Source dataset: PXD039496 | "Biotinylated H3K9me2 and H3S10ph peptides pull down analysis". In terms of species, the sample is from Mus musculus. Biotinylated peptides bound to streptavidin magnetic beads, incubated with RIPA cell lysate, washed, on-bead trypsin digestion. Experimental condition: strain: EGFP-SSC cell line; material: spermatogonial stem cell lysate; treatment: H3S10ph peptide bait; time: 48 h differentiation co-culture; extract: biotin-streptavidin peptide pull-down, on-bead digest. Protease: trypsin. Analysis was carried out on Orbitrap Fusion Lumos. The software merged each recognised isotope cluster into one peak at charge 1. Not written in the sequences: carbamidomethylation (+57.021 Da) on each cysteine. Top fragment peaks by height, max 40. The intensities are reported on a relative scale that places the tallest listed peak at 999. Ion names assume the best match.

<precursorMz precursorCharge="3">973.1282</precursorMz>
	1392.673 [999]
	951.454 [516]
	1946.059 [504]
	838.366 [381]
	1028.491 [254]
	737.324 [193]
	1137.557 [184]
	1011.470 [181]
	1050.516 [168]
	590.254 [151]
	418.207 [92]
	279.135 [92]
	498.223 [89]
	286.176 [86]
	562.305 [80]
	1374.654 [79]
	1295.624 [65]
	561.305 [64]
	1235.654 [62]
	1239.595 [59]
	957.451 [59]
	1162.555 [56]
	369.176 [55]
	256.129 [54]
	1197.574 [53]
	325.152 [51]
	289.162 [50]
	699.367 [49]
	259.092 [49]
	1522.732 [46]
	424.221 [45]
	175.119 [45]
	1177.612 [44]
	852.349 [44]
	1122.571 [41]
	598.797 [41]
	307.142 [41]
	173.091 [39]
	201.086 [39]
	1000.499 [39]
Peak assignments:
m/z 175.12: y1 +R
m/z 289.16: y2 +N
m/z 418.21: y3 +E
m/z 590.25: y5 +GD
m/z 737.32: y6 +F
m/z 838.37: y7 +T
m/z 951.45: y8 +L
m/z 1050.52: y9 +V
m/z 1137.56: y10 +S
m/z 1295.62: y12 +GT
m/z 1392.67: y13 +P
m/z 173.09: b2 +TA
m/z 286.18: b3 +L
m/z 699.37: b7
m/z 957.45: b9 +EE
m/z 1028.49: b10 +A
m/z 1374.65: y13-H2O
m/z 1011.47: b10-NH3
m/z 1000.50: a10
m/z 201.09: internal EA
m/z 256.13: internal PGT
m/z 259.09: internal EE
m/z 369.18: internal EAPA
m/z 498.22: internal PAAEE
Hits: {"TALLGNEEEAPAAEEPGTSVLTFGDENR": 0.99}
Modified residues: none | Elemental formula: C123H193N33O49 | Calculated monoisotopic mass: 2916.3625 Da | Share of listed intensity explained: 75% | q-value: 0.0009 | Protein: Scm polycomb group protein like 2 (Scml2, B1AVB3) | Position in protein: 238-265 | Neutral mass: 2916.363 Da | Order taken from the database: T1-A2, L4-E7, P11-E15, G17-T18, G24-D25